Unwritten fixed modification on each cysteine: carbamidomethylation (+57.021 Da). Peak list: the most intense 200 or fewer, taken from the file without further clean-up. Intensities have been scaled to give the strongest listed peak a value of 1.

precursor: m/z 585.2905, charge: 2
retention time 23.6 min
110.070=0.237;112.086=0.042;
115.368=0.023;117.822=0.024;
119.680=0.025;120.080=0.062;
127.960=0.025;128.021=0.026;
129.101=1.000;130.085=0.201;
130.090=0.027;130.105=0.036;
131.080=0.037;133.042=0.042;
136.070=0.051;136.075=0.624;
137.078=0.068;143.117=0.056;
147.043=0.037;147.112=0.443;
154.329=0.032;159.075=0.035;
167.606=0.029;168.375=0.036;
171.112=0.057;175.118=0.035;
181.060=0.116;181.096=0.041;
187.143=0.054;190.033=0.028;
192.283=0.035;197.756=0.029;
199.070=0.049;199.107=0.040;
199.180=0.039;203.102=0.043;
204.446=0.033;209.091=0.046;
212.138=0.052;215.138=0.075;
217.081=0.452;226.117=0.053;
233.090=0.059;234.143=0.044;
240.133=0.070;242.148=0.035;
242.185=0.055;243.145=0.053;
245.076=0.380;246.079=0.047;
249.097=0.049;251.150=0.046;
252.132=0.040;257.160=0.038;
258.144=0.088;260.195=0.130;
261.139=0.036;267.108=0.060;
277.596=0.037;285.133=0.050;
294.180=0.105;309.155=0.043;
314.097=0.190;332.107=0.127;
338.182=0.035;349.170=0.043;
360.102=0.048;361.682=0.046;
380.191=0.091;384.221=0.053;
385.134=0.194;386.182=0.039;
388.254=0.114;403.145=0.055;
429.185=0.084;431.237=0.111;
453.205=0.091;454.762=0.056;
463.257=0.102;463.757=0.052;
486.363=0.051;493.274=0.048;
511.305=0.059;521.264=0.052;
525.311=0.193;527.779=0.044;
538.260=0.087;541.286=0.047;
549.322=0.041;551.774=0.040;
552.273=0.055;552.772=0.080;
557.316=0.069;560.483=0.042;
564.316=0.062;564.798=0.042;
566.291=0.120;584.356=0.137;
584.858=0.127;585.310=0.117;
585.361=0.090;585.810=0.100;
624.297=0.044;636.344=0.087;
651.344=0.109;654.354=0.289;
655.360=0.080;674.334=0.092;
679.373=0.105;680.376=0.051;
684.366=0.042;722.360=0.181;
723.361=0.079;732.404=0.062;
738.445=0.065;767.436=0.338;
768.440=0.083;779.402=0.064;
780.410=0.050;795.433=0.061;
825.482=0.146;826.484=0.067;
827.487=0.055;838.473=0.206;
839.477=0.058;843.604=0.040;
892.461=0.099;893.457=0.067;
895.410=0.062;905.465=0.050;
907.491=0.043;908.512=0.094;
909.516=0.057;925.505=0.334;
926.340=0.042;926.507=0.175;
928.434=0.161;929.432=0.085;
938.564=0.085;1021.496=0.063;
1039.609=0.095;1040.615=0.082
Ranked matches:
1. N[+0.9840]ESAIEHLQK (0.99)
PTMs: deamidation on N1
Calculated mass: 1168.5724 Da
Error: -5.1 ppm
Share of listed intensity explained: 45%
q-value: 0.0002
Protein: Glycerol-3-phosphate dehydrogenase (Fjoh_0762, A5FLX1)
Species: Flavobacterium johnsoniae
Measured neutral mass: 1168.566 Da
Stretches of unproven order: none
Fragment annotation:
129.101,y1-H2O
217.081,a2
147.112,y1
245.076,b2
767.436,y6
925.505,y8
654.354,y5
110.070,Imm-H
838.473,y7
130.085,y1-NH3
385.134,b4-H2O
525.311,y4
314.097,b3-H2O
926.507,y8 13C
332.107,b3
388.254,y3
463.257,y8++
380.191,int. IEH
258.144,y2-NH3
636.344,y5-H2O
768.440,y6 13C
655.360,y5 13C
895.410,b8
839.477,y7 13C
403.145,b4
384.221,y6++
463.757,y8++ 13C
493.274,int. IEHL
246.079,b2 13C
527.779,y9++
907.491,y8-H2O
257.160,y2-H2O
130.105,y1-H2O 13C

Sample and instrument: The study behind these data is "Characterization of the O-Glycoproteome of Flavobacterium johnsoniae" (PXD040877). The sample material stems from Flavobacterium johnsoniae UW101. Sample details: strain: UW101; material: soluble fraction; extract: SDS-PAGE gel bands, trypsin digest. Digest: trypsin. The experiment used Orbitrap Fusion Lumos as its mass spectrometer.